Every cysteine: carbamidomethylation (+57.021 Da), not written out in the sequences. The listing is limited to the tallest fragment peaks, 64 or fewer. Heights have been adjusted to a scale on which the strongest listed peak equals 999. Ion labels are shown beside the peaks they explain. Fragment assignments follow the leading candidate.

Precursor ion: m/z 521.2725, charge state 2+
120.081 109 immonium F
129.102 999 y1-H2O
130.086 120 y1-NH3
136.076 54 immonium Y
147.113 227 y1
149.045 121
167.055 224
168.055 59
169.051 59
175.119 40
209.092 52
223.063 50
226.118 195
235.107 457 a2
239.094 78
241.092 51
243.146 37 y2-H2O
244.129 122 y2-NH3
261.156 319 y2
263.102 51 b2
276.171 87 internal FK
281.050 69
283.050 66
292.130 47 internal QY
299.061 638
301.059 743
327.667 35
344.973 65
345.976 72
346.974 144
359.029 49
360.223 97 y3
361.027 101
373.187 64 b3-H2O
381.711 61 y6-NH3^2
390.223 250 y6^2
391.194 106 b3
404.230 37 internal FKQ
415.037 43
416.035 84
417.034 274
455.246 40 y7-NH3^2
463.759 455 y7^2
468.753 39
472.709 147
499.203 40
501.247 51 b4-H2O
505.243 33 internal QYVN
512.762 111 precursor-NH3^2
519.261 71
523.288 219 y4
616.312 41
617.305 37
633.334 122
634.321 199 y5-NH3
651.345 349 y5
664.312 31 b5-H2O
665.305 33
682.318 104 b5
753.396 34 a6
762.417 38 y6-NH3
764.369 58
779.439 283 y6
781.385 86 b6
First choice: DFKQYVNK
Match confidence: confident, 99%
Elemental formula: C48H72N12O14
Calculated monoisotopic mass: 1040.5291 Da
Precursor mass error: +1.3 ppm
Matched intensity: 57%
Bond coverage: 7 of 7
Source protein: Bifunctional glutamate/proline--tRNA ligase (EPRS1, P07814)
Location: 640-647

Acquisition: Species of origin: Homo sapiens. The fragmentation method was HCD.